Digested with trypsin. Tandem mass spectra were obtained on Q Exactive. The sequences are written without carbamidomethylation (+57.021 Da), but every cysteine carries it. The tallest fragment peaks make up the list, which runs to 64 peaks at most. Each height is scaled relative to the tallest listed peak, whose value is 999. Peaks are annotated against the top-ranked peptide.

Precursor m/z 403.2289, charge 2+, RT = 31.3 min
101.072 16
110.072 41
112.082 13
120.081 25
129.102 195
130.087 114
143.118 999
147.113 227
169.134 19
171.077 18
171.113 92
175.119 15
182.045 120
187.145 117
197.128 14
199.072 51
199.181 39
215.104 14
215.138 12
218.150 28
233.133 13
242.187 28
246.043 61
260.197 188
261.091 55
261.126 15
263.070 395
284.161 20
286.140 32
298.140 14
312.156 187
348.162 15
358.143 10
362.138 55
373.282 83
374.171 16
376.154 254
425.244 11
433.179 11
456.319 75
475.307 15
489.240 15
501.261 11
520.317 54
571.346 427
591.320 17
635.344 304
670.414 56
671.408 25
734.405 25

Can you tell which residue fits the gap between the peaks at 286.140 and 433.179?
Here the gap is 147.039, a match for methionine (M) with oxidation with its residue mass of 147.035.

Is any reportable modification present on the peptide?
Yes, report oxidation on M4.

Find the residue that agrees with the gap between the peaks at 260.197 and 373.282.
The gap is 113.085, which matches leucine or isoleucine (L/I), residue mass 113.084.

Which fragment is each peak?
147.113 (y(1)+); 260.197 (y(2)+); 373.282 (y(3)+); 520.317 (y(4)+); 635.344 (y(5)+); 171.113 (b(2)+); 286.140 (b(3)+); 433.179 (b(4)+); 129.102 (y(1)-H2O+); 130.087 (y(1)-NH3+); 242.187 (y(2)-H2O+); 456.319 (y(4)-CH4SO+); 571.346 (y(5)-CH4SO+); 670.414 (y(6)-CH4SO+); 143.118 (a(2)+); 215.104 (VD internal); 233.133 (M(ox)L-CO internal); 261.126 (M(ox)L internal); 263.070 (DM(ox) internal); 362.138 (VDM(ox) internal); 376.154 (DM(ox)L internal); 489.240 (DM(ox)LL internal)

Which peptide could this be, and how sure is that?
AVDM(ox)LLK - 98%

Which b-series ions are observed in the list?
b2, b3 and b4.

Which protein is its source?
Glycine reductase complex selenoprotein GrdB2 (TPE_2133, S5ZPS2, Treponema pedis), residues 189 to 195; it is shared, with other genes numbering 1.

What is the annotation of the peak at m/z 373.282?
The peak at m/z 373.282 belongs to y(3)+, i.e. the last 3 residues (LLK), charge 1+.